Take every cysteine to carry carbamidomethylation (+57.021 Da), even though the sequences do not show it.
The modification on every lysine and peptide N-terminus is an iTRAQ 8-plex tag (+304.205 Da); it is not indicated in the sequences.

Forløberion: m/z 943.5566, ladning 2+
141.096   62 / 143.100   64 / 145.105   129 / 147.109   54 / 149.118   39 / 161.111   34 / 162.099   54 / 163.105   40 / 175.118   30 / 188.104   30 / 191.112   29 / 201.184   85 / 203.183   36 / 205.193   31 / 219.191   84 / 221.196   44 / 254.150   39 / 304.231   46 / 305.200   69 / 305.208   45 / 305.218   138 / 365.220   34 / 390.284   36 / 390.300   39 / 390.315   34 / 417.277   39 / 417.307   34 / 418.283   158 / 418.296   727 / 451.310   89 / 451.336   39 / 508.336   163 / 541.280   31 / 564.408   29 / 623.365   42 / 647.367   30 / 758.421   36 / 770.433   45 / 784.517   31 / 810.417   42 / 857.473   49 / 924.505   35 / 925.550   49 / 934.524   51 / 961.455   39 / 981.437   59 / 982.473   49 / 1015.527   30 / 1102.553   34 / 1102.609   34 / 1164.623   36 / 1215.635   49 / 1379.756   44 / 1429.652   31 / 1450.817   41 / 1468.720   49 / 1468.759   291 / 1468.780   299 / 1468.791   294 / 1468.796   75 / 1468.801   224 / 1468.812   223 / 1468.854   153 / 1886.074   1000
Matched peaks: {"451.310": "y1", "508.336": "y2", "623.365": "y3", "770.433": "y4", "857.473": "y5", "1015.527": "y7", "1102.553": "y8", "1215.635": "y9", "1468.796": "y12", "418.296": "b1", "784.517": "b5", "390.300": "a1", "934.524": "precursor-H2O++", "1886.074": "precursor", "254.150": "PGV internal", "305.208": "tag ion"}
Matches:
1. IPGVISASSFDGK (confident, 99%)
Formula: C71[13C]14H140N20[15N]2O25 | Monoisotopic mass: 1885.0770 Da | Observed mass: 1885.099 Da | Residues the ladder does not order: P2-V4, A7-S8

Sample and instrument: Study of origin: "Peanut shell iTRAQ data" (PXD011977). Source organism: Arachis hypogaea. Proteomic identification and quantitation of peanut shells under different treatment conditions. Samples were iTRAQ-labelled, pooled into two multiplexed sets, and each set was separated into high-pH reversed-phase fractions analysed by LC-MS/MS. Sample details: run type: fraction series; material: shell; extract: high-pH reversed-phase peptide fraction; itraq channels: mixed treatment conditions. The proteins underwent trypsin digestion. The experiment used TripleTOF 5600 as its mass spectrometer.